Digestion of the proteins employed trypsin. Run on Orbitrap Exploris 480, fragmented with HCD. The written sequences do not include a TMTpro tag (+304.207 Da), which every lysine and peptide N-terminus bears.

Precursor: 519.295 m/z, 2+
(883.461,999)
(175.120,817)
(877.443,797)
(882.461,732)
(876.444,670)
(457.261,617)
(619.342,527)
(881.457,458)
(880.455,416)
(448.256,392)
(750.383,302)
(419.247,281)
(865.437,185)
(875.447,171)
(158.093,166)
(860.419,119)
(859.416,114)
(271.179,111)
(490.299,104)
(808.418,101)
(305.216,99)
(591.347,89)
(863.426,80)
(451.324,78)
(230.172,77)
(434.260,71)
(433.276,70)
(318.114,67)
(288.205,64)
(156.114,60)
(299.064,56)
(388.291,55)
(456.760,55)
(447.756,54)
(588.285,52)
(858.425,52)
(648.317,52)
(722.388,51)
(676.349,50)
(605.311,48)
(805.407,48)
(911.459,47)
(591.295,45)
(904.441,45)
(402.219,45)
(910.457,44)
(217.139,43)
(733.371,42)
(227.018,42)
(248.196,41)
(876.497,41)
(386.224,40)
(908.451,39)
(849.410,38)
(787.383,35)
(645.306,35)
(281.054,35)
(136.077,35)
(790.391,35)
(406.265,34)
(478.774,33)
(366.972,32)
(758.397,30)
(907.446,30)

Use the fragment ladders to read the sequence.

Precursor at m/z 519.295 and 2+, hence neutral mass 1036.575 Da.

y ladder (C-terminus first), start = water + proton (19.018):
y1 175.120: +156.102 = R
y2 288.205: +113.085 = L/I
y3 419.247: +131.042 = M
y 605.311: +186.064 = a gap, perhaps W, or A + D, or E + G
y 676.349: +71.038 = A
Subtract the last y ion from the whole peptide (MH+): 361.23 = G with the terminal +304.21

We read the b series from the N-terminus, starting from a proton (1.007):
b 433.276: +432.269 = a gap, perhaps Q, or A + G, after taking off the terminal +304.21
b 490.299: +57.023 = G
b 619.342: +129.043 = E
b 750.383: +131.041 = M
Gap between the last b ion and the whole peptide (MH+, less water): 269.19 = a gap, perhaps L/I + R

The spectrum is assigned to GAGEMLR, calculated mass 1036.566 Da. Note that the steps do not separate L from I.

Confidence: near certain, 99%
Peak assignments:
- 175.120: y1 +R
- 288.205: y2 +L
- 419.247: y3 +M
- 605.311: y5 +GE
- 676.349: y6 +A
- 433.276: b2 +GA
- 490.299: b3 +G
- 619.342: b4 +E
- 750.383: b5 +M
- 158.093: y1-17
- 271.179: y2-17
- 402.219: y3-17
- 588.285: y5-17
- 591.347: a4
- 722.388: a5
- 318.114: internal GEM
- 305.216: tag ion